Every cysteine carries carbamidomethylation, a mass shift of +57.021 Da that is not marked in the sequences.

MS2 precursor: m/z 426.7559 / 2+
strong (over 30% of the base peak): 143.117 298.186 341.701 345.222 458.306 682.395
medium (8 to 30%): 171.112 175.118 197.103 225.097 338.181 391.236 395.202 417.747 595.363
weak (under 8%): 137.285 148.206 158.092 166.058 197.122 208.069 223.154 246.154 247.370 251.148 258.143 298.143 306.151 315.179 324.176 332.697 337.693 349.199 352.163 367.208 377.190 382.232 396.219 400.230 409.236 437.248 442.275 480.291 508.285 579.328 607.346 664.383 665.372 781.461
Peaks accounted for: [(175.118, "y1+ +R"), (246.154, "y2+ +A"), (345.222, "y3+ +V"), (458.306, "y4+ +I"), (595.363, "y5+ +H"), (298.186, "y5++"), (682.395, "y6+ +S"), (341.701, "y6++"), (781.461, "y7+ +V"), (391.236, "y7++"), (171.112, "b2+ +AV"), (258.143, "b3+ +S"), (395.202, "b4+ +H"), (508.285, "b5+ +I"), (158.092, "y1-NH3+"), (664.383, "y6-H2O+"), (665.372, "y6-NH3+"), (332.697, "y6-H2O++"), (382.232, "y7-H2O++"), (377.190, "b4-H2O+"), (143.117, "a2+"), (367.208, "a4+"), (480.291, "a5+"), (417.747, "p-H2O++"), (197.103, "int SH-CO"), (223.154, "int HI-CO"), (225.097, "int SH"), (251.148, "int HI"), (338.181, "int SHI"), (437.248, "int VSHI")]
Rank 1: AVSHIVAR (prob. 0.99)
Cleavages seen: 7 of 7; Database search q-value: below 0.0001; Taxon: Caenorhabditis elegans; Observed mass: 851.497 Da; Stretches of unproven order: none

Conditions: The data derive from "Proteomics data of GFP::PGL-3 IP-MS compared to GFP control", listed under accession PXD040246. The specimen is from Caenorhabditis elegans. The sample: material: embryos; treatment: heat stress (26 °C); extract: GFP-Trap immunoprecipitation. Digestion of the proteins employed trypsin. Fragmentation was carried out by HCD, with Orbitrap Exploris 480 as the instrument.